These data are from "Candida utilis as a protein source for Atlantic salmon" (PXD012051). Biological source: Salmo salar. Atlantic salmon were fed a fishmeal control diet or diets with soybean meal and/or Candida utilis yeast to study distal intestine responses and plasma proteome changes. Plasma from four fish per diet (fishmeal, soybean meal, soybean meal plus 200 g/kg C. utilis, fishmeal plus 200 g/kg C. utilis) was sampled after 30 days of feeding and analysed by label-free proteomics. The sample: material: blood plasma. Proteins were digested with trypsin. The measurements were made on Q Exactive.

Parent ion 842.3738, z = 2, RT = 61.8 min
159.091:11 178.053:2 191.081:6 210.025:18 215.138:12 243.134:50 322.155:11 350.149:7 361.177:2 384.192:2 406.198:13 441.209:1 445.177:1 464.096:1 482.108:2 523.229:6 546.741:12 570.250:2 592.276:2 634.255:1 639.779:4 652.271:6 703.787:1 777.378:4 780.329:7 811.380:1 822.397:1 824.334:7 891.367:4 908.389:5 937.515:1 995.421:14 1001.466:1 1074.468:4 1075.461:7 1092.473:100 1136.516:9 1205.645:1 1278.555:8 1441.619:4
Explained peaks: 159.091 = immonium W; 215.138 = a2; 243.134 = b2; 322.155 = internal YW-28; 350.149 = internal YW; 406.198 = b3; 441.209 = internal PSQQ; 523.229 = y4; 546.741 = y9^2+; 570.250 = internal PSQQE; 592.276 = b4; 634.255 = y5-18; 639.779 = y10^2+; 652.271 = y5; 780.329 = y6; 891.367 = y7-17; 908.389 = y7; 995.421 = y8; 1074.468 = y9-18; 1092.473 = y9; 1278.555 = y10; 1441.619 = y11
Hits:
- IEYWPSQQEC[Carbamidomethyl]TSR	99%
Modified residues: carbamidomethylation on C10
Molecular formula: C72H106N20O25S
Precursor mass error: -1.7 ppm
Cleavages seen: 8 of 12
Precursor neutral mass: 1682.733 Da
Stretches of unproven order: I1-E2, C10-R13